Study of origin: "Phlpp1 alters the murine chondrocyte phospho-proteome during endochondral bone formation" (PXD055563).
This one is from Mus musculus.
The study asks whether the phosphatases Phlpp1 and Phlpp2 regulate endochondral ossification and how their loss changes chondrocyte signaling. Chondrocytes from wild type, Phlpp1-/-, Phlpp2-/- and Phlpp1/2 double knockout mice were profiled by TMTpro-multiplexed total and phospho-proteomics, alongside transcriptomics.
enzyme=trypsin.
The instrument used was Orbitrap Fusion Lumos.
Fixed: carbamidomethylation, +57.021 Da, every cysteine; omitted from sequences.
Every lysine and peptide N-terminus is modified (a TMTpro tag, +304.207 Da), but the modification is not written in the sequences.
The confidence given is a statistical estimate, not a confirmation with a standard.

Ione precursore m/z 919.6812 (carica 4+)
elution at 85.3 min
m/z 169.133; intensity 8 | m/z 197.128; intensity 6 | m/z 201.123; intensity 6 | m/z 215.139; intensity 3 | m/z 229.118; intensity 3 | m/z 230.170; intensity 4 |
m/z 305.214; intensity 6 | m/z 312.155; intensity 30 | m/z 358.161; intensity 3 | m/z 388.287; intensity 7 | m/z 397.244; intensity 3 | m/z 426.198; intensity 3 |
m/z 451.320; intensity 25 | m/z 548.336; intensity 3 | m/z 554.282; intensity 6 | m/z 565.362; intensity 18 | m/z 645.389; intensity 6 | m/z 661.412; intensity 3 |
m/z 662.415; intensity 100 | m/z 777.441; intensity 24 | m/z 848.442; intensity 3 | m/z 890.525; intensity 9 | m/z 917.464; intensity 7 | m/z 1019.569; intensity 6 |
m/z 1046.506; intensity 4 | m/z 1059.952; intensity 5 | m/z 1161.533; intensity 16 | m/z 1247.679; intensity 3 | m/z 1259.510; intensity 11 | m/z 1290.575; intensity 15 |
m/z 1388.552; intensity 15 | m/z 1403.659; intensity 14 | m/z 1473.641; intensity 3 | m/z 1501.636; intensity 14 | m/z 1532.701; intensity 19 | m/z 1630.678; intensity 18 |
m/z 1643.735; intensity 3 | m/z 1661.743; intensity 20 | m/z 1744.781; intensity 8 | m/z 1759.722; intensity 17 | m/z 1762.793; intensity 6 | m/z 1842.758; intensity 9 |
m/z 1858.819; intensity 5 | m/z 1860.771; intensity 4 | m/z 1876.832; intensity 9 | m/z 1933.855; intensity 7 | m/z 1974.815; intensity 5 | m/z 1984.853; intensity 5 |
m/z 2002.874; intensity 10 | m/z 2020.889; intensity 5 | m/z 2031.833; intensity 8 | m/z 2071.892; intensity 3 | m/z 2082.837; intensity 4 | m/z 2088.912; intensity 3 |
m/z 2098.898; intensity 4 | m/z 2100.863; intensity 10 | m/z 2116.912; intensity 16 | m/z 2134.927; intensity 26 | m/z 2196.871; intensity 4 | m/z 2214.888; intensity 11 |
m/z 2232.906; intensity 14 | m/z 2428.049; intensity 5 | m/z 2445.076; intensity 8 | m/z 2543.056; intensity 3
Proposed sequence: EREES(ph)EDELEETNGSNPVDIEIDPNK
Confidence in the match: 0.99
Alternatives: none
Modifications: phosphorylation on S5; Formula: C137[13C]14H242N35[15N]4O64P; Monoisotopic mass: 3674.6970 Da; Bonds covered: 17 of 25; Source protein: REST corepressor 1 (Rcor1, Q8CFE3); Residues: 250-275; Protein's organism: Mus musculus; Neutral mass: 3674.696 Da; Stretches of unproven order: E1-E4, S5-D7, S15-N16, P17-V18, D19-I20
Labelled peaks: {"y1": 451.320, "y2": 565.362, "y3": 662.415, "y4": 777.441, "y5": 890.525, "y6": 1019.569, "y8": 1247.679, "b4": 848.442, "b7": 1259.510, "b8": 1388.552, "b9": 1501.636, "b10": 1630.678, "b11": 1759.722, "b12": 1860.771, "b13": 1974.815, "b14": 2031.833, "b16": 2232.906, "y2-17": 548.336, "y3-17": 645.389, "b5-98": 917.464, "b6-98": 1046.506, "b7-98": 1161.533, "b8-98": 1290.575, "b9-98": 1403.659, "b10-98": 1532.701, "b11-98": 1661.743, "b12-98": 1762.793, "b12-18": 1842.758, "b13-98": 1876.832, "b14-98": 1933.855, "b15-98": 2020.889, "b15-18": 2100.863, "b16-98": 2134.927, "b16-18": 2214.888, "a9": 1473.641, "int. PV-28": 169.133, "int. PV": 197.128, "int. DI-28": 201.123, "int. DI": 229.118, "int. PVD": 312.155, "int. DEL": 358.161, "int. NPVD": 426.198, "int. PVDIE": 554.282, "intact tag": 305.214}